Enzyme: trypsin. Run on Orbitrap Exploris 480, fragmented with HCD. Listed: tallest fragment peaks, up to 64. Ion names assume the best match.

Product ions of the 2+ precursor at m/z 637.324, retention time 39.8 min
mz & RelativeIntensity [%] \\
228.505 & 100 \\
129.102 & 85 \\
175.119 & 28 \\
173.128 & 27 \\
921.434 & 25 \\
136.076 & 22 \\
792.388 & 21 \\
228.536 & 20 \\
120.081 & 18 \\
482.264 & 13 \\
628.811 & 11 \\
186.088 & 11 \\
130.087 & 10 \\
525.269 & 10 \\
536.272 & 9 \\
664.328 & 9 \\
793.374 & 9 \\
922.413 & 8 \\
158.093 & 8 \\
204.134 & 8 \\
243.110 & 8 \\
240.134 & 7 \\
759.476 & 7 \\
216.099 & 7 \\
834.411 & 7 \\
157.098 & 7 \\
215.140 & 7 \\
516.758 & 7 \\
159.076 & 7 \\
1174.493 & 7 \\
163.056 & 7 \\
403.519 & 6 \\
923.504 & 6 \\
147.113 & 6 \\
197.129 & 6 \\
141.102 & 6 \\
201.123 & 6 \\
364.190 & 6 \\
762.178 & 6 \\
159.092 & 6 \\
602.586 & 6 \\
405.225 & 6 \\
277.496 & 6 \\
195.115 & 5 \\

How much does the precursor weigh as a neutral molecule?
That works out to 1272.633 Da: (m/z − 1.00728) × 2.

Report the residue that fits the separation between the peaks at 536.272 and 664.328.
The spacing of 128.056 matches glutamine (Q), whose residue mass is 128.059.

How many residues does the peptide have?
Peptide length = 10 residues.

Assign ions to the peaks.
175.119 (y1) | 405.225 (y3) | 536.272 (y4) | 664.328 (y5) | 792.388 (y6) | 921.434 (y7) | 525.269 (y8++) | 482.264 (b4) | 158.093 (y1-NH3) | 516.758 (y8-NH3++) | 197.129 (a2) | 628.811 (prec-NH3++)

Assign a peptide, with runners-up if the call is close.
(pyro)-QLKEQQMVMR
Certainty: 99%

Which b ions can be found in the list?
b4.

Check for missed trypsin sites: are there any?
The sequence shows 1: after K3.